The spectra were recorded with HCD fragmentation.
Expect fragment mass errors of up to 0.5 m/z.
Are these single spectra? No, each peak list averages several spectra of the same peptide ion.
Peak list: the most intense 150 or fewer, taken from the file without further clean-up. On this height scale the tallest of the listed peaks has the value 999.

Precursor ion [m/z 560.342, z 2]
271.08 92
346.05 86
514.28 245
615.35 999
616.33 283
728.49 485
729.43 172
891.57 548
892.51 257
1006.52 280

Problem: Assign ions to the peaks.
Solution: 615.35 (y5) | 891.57 (y7) | 728.49 (y6) | 616.33 (y5 13C) | 1006.52 (y8) | 892.51 (y7 13C) | 514.28 (y4) | 729.43 (y6 13C) | 271.08 (y2-NH3)

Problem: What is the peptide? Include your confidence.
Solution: {"LDYLTLILR": "99%"}